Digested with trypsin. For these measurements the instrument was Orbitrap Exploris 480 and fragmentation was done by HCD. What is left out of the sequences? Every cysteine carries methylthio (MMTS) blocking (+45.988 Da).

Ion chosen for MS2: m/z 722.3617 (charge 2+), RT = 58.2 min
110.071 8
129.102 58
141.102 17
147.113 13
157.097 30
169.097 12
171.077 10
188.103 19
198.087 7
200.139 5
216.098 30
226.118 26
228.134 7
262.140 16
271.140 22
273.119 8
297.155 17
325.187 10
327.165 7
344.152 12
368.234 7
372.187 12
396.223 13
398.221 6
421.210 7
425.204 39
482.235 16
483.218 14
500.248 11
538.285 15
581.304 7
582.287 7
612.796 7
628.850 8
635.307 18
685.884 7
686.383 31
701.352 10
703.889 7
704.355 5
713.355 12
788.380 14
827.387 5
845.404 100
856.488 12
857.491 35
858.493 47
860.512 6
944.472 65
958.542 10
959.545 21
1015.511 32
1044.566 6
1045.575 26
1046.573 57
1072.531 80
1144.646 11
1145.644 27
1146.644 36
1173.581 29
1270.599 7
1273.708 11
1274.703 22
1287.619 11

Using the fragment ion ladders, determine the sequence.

A neutral mass of 1442.709 Da follows from the precursor at m/z 722.3617 with charge 2+.

y series, read from the C-terminus, starting from water plus a proton (19.018):
y1 147.113: +128.095 = K
y2 262.140: +115.027 = D
y3 425.204: +163.064 = Y
y4 538.285: +113.081 = L/I
y5 701.352: +163.067 = Y
y6 788.380: +87.028 = S
y7 845.404: +57.024 = G
y8 944.472: +99.068 = V
y9 1015.511: +71.039 = A
y10 1072.531: +57.020 = G
y11 1173.581: +101.050 = T
y12 1287.619: +114.038 = N
How far from the last y ion to MH+? 156.10 = perhaps R, or G + V (order unknown)

b series | from N-terminus | start H+ (1.007):
b ion 157.097: +156.090 = perhaps R, or G + V (order unknown)
b ion 271.140: +114.043 = N
b ion 372.187: +101.047 = T
b ion 500.248: +128.061 = perhaps Q, or A + G (order unknown)

Sequence with mass gaps: {156.090}NTGAVGSYLYDK. Any L could be I.

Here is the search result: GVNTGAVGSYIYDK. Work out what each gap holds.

Gap 156.090 -> GV (156.090)
Total: 1442.704 Da calculated, 1442.709 Da from the precursor.

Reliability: very high
Interpreted peaks: 845.404 (y7), 1072.531 (y10), 944.472 (y8), 129.102 (a2), 425.204 (y3), 1015.511 (y9), 216.098 (int(NT)), 157.097 (b2), 1173.581 (y11), 271.140 (b3), 188.103 (int(NT-CO)), 635.307 (y12-H2O²⁺), 482.235 (b6-H2O), 262.140 (y2), 538.285 (y4), 483.218 (b6-NH3), 788.380 (y6), 147.113 (y1), 372.187 (b4), 713.355 (parent-H2O²⁺), 500.248 (b6), 1287.619 (y12), 701.352 (y5), 273.119 (int(NTG)), 582.287 (b7-NH3), 198.087 (int(NT-H2O)), 581.304 (b7-H2O), 1270.599 (y12-NH3), 228.134 (int(GAV)), 421.210 (int(GSYI)), 827.387 (y7-H2O)